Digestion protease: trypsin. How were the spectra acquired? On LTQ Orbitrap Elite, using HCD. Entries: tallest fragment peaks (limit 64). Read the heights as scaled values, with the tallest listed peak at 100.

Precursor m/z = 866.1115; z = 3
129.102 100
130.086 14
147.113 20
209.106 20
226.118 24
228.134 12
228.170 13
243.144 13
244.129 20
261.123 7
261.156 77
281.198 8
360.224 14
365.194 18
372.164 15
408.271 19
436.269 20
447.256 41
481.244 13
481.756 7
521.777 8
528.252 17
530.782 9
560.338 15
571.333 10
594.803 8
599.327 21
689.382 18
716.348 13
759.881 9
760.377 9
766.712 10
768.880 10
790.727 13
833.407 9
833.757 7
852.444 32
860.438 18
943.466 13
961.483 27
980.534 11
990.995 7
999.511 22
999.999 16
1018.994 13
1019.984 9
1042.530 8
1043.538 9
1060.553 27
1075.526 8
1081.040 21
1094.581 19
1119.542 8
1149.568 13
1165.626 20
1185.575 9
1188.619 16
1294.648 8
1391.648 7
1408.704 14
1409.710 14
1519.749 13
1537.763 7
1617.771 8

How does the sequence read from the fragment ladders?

The precursor at m/z 866.1115 with charge 3+ has a neutral mass of 2595.313 Da.

y ladder (C-terminus first), start = water + proton (19.018):
y1 147.113: +128.095 = K
y2 261.156: +114.043 = N
y3 360.224: +99.068 = V
y4 447.256: +87.032 = S
y5 560.338: +113.082 = L/I
y6 689.382: +129.044 = possibly E
y7 852.444: +163.062 = Y
y8 980.534: +128.090 = K
y9 1094.581: +114.047 = N
y10 1165.626: +71.045 = A
y12 1408.704: +243.078 = tentatively D + Q, or E + N, order unknown
Beyond the last y ion, up to the whole peptide (MH+): 1187.62 = a stretch that the mass alone does not identify

b ions in order from the N-terminus, measured from a proton (1.007):
b2 228.170: +227.163 = tentatively K + V, order unknown
b4 436.269: +208.099 = tentatively A + H, order unknown
b5 599.327: +163.058 = Y
b? 860.438: +261.111 = tentatively F + N, order unknown
b? 961.483: +101.045 = T
b? 1060.553: +99.070 = V
b? 1188.619: +128.066 = Q

Partial sequence: <227.163><208.099>Y<261.111>TVQ<243.078>ANKY<129.044>LSVNK. Read L as L or I.

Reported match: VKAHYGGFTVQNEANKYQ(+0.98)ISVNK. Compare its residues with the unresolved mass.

227.163 Da is VK, whose residues add up to 227.163.
208.099 Da is AH, whose residues add up to 208.096.
261.111 Da is GGF, whose residues add up to 261.111.
243.078 Da is NE, whose residues add up to 243.086.
129.044 Da is Q(+0.98), whose residues add up to 129.043.
Peptide mass: 2595.308 Da (calculated).

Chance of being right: 0.99
Peak labels: y1-H2O = 129.102; y2 = 261.156; y4 = 447.256; y7 = 852.444; b9 = 961.483; b10 = 1060.553; y18²⁺ = 999.511; b5 = 599.327; y19²⁺ = 1081.040; y1 = 147.113; y10 = 1165.626; b4 = 436.269; y2-NH3 = 244.129; y9 = 1094.581; a4 = 408.271; b8 = 860.438; y6 = 689.382; b11 = 1188.619; y5 = 560.338; internal-AHY = 372.164; y12+i = 1409.710; y12 = 1408.704; y1-NH3 = 130.086; y3 = 360.224; b9²⁺ = 481.244; y2-H2O = 243.144; b9-H2O = 943.466; y20²⁺ = 1149.568; b13²⁺ = 716.348; b2 = 228.170; y13-NH3 = 1519.749; b18²⁺ = 1018.994; internal-VQ = 228.134; y8 = 980.534; y20³⁺ = 766.712; a5 = 571.333; y13²⁺ = 768.880; b10²⁺ = 530.782; y13-NH3²⁺ = 760.377; b10-NH3 = 1043.538; y13-H2O²⁺ = 759.881; b10-H2O²⁺ = 521.777; b11²⁺ = 594.803; y11 = 1294.648; b10-H2O = 1042.530; b3-H2O = 281.198; b19²⁺ = 1075.526; y18-NH3²⁺ = 990.995